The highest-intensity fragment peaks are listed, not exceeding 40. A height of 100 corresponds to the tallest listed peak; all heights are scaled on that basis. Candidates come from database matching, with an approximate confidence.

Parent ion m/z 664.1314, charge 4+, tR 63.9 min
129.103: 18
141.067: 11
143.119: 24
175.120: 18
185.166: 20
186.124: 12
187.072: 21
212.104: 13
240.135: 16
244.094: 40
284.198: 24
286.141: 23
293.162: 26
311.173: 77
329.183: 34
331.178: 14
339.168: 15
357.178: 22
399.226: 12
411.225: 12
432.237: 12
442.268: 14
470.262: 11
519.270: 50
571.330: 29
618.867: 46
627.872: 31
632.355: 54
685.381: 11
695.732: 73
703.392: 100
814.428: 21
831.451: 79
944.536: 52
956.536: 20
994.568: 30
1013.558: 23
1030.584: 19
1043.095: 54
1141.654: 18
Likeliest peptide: ADGILVPGGFGIRGTLGKLQAISWAR
Chance of being right: 0.99
Mods: none
Molecular formula: C121H197N35O32
Error: +3.8 ppm
Protein match: CTP synthase 2 (CTPS2, Q9NRF8)
Taxon: Homo sapiens
Order not fixed by the main ion series: A1-D2, G8-K18, W24-A25
Peak annotations:
129.103: 18 (none)
141.067: 11 (none)
143.119: 24 (none)
175.120: 18 (y1)
185.166: 20 (none)
186.124: 12 (internal-GK)
187.072: 21 (b2)
212.104: 13 (internal-PGG)
240.135: 16 (none)
244.094: 40 (b3)
284.198: 24 (internal-GIL)
286.141: 23 (internal-DGI)
293.162: 26 (none)
311.173: 77 (internal-VPGG)
329.183: 34 (a4)
331.178: 14 (none)
339.168: 15 (b4-H2O)
357.178: 22 (b4)
399.226: 12 (internal-DGIL)
411.225: 12 (none)
432.237: 12 (y3)
442.268: 14 (a5)
470.262: 11 (b5)
519.270: 50 (y4)
571.330: 29 (none)
618.867: 46 (none)
627.872: 31 (none)
632.355: 54 (y5)
685.381: 11 (y6-H2O)
695.732: 73 (y20^3)
703.392: 100 (y6)
814.428: 21 (y7-NH3)
831.451: 79 (y7)
944.536: 52 (y8)
956.536: 20 (none)
994.568: 30 (y19^2)
1013.558: 23 (none)
1030.584: 19 (none)
1043.095: 54 (y20^2)
1141.654: 18 (none)

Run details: Sample species: Homo sapiens. Proteins were subjected to digestion with trypsin. The method of fragmentation was HCD.